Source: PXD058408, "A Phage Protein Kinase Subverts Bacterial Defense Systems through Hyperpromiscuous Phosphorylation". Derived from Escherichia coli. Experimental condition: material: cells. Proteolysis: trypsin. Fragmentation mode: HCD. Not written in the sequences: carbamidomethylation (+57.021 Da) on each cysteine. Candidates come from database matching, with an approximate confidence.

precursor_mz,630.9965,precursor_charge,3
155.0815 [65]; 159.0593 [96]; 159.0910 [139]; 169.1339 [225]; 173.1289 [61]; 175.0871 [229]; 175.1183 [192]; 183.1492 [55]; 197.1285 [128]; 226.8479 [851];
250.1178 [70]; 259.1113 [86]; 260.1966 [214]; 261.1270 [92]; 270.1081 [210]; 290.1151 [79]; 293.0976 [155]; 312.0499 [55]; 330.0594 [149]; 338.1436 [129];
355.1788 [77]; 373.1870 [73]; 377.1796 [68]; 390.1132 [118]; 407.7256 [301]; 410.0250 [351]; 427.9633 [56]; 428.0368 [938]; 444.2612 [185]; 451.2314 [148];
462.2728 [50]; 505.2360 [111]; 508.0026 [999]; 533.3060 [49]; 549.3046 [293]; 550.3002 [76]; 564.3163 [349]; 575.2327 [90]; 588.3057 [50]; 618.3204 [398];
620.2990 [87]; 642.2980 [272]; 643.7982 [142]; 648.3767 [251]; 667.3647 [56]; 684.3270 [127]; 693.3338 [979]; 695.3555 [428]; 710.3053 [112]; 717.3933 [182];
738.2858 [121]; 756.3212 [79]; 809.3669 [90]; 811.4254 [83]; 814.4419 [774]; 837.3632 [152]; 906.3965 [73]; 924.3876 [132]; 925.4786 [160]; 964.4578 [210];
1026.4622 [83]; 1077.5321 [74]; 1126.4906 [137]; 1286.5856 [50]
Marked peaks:
814.44 y7+
695.36 b6+
618.32 y5+
564.32 b5+
407.73 y7++
270.11 int. PGD
964.46 b9+
175.12 y1+
717.39 y6+
451.23 b4+
338.14 b3+
505.24 y4+
550.30 y10++
1077.53 b10+
377.18 y3+
667.36 a6+
Assignment: AEHILMPGDIPVIQSDR
Posterior probability: 0.99
PTMs: none
Theoretical neutral mass: 1889.9669 Da
Mass error: +0.4 ppm
Explained intensity: 29%
Bonds covered: 12 of 16
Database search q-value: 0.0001
Organism: Escherichia coli
Order not fixed by the main ion series: A1-H3, G8-D9, S15-D16